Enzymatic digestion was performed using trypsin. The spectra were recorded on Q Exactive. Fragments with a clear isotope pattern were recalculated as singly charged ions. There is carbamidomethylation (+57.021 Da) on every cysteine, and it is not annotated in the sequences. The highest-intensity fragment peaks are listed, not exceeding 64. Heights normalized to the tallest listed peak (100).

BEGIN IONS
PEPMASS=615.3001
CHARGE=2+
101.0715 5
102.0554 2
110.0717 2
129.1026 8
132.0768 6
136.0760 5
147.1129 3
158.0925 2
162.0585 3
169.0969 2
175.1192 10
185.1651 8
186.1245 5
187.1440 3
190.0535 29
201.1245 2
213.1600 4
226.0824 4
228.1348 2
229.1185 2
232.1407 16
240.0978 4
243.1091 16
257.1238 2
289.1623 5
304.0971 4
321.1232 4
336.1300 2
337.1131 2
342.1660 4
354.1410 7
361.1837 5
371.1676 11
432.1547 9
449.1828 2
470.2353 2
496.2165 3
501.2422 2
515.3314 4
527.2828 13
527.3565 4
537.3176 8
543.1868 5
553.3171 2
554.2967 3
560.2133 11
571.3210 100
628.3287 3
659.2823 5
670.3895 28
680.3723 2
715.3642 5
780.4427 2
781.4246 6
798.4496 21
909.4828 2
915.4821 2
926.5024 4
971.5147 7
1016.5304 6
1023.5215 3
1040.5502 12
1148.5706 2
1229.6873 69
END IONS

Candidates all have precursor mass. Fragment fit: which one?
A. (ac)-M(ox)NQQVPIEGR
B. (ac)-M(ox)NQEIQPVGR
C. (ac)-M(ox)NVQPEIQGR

The answer is A. b and y ions matched to peaks: 13 for A, 8 for B and 6 for C.

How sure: 99%
Matched peaks: {"101.0715": "immonium Q", "102.0554": "immonium E", "158.0925": "y1-NH3+", "162.0585": "a1+", "175.1192": "y1+", "190.0535": "b1+", "228.1348": "internal-QV", "232.1407": "y2+", "240.0978": "b2-CH4SO+", "243.1091": "internal-NQ", "257.1238": "internal-QQ", "304.0971": "b2+", "361.1837": "y3+", "371.1676": "internal-NQQ", "432.1547": "b3+", "470.2353": "internal-NQQV", "496.2165": "b4-CH4SO+", "543.1868": "b4-NH3+", "554.2967": "y5-NH3+", "560.2133": "b4+", "571.3210": "y5+", "659.2823": "b5+", "670.3895": "y6+", "780.4427": "y7-H2O+", "781.4246": "y7-NH3+", "798.4496": "y7+", "909.4828": "y8-NH3+", "926.5024": "y8+", "1023.5215": "y9-NH3+", "1040.5502": "y9+"}